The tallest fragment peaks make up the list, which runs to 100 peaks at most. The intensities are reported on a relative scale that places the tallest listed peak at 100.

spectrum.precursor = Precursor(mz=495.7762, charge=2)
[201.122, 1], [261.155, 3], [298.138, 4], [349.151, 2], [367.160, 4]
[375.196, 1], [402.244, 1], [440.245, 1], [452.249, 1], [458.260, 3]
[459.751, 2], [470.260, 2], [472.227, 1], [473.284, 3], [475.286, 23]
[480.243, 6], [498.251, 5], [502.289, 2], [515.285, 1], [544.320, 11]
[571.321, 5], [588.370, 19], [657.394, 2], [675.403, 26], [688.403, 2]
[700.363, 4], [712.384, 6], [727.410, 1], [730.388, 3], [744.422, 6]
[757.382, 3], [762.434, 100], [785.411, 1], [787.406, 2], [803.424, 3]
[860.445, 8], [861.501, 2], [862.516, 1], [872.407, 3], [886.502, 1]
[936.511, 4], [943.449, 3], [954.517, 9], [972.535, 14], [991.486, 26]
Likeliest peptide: EVSSLK[hydroxyisobutyryl]NK
Probability correct: 0.90
From protein: Myosin-9 (Myh9, Q8VDD5); Position in protein: 1913-1920; Taxon: Mus musculus; Neutral mass: 989.538 Da; Stretches of unproven order: N7-K8
Peaks accounted for:
201.122	a(2)
261.155	y(2)
298.138	b(3)-H2O
458.260	y(3)-NH3
475.286	y(3)
498.251	b(5)-H2O
502.289	int. SSLK[hydroxyisobutyryl]
588.370	y(4)
657.394	y(5)-H2O
675.403	y(5)
712.384	b(6)-H2O
744.422	y(6)-H2O
762.434	y(6)
861.501	y(7)

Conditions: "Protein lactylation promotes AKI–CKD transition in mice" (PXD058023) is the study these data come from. The sample comes from Mus musculus. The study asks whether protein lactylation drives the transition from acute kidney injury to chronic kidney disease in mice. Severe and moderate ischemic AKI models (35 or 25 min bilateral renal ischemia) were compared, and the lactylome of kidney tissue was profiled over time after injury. Sample conditions: material: kidney. Proteins were proteolysed with trypsin. Mass spectrometer used: timsTOF Pro. Fragments with a clear isotope pattern were recalculated as singly charged ions.